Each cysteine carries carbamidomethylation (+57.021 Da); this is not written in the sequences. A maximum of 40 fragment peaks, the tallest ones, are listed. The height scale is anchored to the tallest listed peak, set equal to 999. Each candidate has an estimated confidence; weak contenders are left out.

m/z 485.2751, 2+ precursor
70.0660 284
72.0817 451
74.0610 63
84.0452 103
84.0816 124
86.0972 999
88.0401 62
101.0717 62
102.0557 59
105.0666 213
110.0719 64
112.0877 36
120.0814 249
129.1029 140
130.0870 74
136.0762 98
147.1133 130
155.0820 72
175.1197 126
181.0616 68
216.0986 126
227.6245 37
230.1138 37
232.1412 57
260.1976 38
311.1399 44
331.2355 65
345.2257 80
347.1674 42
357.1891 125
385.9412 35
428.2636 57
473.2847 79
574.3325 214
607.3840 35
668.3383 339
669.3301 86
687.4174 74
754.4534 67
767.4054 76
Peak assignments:
y1 +K 147.1133
y2 +L 260.1976
y3 +A 331.2355
y5 +YI 607.3840
y6 +F 754.4534
b2 +SQ 216.0986
y1-H2O 129.1029
y1-NH3 130.0870
immonium Q-NH3 84.0452
immonium K-NH3 84.0816
immonium L/I 86.0972
immonium Q 101.0717
immonium F 120.0814
immonium Y 136.0762
ID: SQFYIALK [99%]
Monoisotopic mass: 968.5331 Da; Error: +2.6 ppm; Matched intensity: 45%; Bond coverage: 5 of 7; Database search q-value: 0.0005; Source protein: RalBP1-associated Eps domain-containing protein 1 (REPS1, Q96D71); Residues: 67-74; Precursor neutral mass: 968.536 Da; Order taken from the database: S1-Q2, Y4-I5
Apparently also in the isolation window: REAPVDVLTQIGR (3+), giving y1 175.1197, y2 232.1412, y3 345.2257, b3 357.1891, y4 473.2847, y5 574.3325, b6 668.3383, y6 687.4174, b7 767.4054

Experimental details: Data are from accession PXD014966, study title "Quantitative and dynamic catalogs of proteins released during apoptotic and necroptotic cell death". Organism(s): Homo sapiens. Conditions of this sample: time: 3 h; method: label-free. The digesting enzyme was trypsin. MS/MS fragmentation: HCD.